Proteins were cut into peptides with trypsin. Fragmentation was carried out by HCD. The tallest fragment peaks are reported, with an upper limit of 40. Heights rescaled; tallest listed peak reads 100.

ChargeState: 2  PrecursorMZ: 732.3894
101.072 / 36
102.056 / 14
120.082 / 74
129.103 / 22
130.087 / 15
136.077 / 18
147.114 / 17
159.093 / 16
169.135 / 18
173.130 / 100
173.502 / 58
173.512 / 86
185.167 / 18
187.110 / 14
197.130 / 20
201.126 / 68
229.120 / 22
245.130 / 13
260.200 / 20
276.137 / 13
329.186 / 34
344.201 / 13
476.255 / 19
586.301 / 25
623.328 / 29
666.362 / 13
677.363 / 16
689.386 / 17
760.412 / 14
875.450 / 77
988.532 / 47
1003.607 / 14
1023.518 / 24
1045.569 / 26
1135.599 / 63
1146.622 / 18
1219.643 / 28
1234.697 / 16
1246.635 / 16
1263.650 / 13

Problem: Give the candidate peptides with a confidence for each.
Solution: {"SLQFLDELEELK": "high"}

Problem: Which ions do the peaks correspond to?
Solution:
m/z 173.13: a2
m/z 875.45: y7
m/z 120.08: F immonium
m/z 201.13: b2
m/z 1135.60: y9
m/z 988.53: y8
m/z 101.07: Q immonium
m/z 329.19: b3
m/z 623.33: y10-H2O++
m/z 129.10: y1-H2O
m/z 229.12: internal LD
m/z 260.20: y2
m/z 476.26: b4
m/z 147.11: y1
m/z 1246.64: y10-NH3
m/z 130.09: y1-NH3
m/z 760.41: y6
m/z 102.06: E immonium
m/z 276.14: internal QF
m/z 1263.65: y10

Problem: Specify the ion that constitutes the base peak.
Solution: The ion observed at m/z 173.130 is a2. It represents the first 2 residues (SL), charge 1+, minus CO.

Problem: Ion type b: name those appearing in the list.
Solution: b2, b3 and b4.

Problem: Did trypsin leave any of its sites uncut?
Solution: Missed sites: 0.